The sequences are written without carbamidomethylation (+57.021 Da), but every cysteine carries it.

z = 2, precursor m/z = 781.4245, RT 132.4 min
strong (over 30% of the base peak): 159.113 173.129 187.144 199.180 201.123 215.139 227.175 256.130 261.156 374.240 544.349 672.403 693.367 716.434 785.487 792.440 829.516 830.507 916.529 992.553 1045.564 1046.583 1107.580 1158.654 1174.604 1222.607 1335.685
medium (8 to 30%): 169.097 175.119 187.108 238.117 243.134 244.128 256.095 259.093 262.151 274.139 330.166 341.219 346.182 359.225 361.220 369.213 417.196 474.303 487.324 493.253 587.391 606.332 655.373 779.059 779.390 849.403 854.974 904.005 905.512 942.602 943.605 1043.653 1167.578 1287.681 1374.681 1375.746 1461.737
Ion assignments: 175.119 (y1); 346.182 (y3); 493.253 (y4); 606.332 (y5); 693.367 (y6); 792.440 (y7); 905.512 (y8); 992.553 (y9); 1107.580 (y10); 1222.607 (y11); 1335.685 (y12); 227.175 (b2); 199.180 (a2)
Peptide candidates:
1. LLLDDSLVSLFGNR, good
Modifications: none; Chemical formula: C70H116N18O22; Calculated mass: 1560.8512 Da; Precursor mass error: -10.7 ppm; Explained intensity: 28%; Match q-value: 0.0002; From protein: Peroxiredoxin-5 (Prdx5, G3I887); Residues: 162-175; Protein's organism: Cricetulus griseus; Observed mass: 1560.834 Da; Peptide ends: one end was not made by the enzyme; Order not shown by the fragments: G12-N13

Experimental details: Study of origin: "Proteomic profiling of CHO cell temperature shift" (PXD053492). Sample from Cricetulus griseus. Conditions of this sample: strain: CHO-K1 (monoclonal antibody producing); material: cells; medium: SFM-II; treatment: temperature shift to 31 °C. Protease for the digest: trypsin. Instrument and fragmentation method: Orbitrap Eclipse, HCD.